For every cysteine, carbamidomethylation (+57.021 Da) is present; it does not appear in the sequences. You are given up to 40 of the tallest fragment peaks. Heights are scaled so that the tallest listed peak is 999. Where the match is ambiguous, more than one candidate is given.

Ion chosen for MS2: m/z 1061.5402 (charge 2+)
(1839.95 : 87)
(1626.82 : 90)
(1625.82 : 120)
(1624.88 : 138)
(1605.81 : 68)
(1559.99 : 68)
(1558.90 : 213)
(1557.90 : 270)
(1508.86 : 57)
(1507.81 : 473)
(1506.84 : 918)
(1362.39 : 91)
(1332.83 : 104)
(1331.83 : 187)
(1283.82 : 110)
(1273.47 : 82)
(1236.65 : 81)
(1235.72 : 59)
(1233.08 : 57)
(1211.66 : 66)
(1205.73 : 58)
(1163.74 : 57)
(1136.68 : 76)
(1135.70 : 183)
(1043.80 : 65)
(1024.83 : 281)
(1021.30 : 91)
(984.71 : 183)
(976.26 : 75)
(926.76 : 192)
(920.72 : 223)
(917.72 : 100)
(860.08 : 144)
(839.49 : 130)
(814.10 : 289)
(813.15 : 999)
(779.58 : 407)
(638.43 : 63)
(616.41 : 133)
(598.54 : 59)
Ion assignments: 598.54 b6-H2O | 616.41 b6 | 839.49 y8 | 917.72 b18++ | 920.72 y17++ | 984.71 y18++ | 1211.66 y11 | 1283.82 b12 | 1506.84 y14 | 1507.81 y14 isotope | 1605.81 y15 | 1839.95 y17
Sequence: GPKPHVPVVAWDTYAGSANR, probability 0.90
Mods: none | Elemental formula: C96H144N28O27 | Calculated mass: 2121.0756 Da | Precursor mass error: -4.6 ppm | Intensity explained: 36% | Bond coverage: 7 of 19 | Stretches of unproven order: G1-P2, P4-H5, P7-V9, A10-D12, T13-A18, N19-R20

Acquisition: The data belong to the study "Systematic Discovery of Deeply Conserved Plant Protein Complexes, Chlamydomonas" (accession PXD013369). Material from Chlamydomonas reinhardtii was analysed. Conditions of this sample: run type: fraction series; strain: UTEX 2337 (cell wall-less); material: whole cells; extract: nuclear extract (CelLytic PN kit); method: size exclusion fractionation (BioSep-SEC-s4000), Orbitrap Fusion; fraction: 34. Enzyme: trypsin. Fragments were measured at unit resolution, so match them within 0.5 m/z.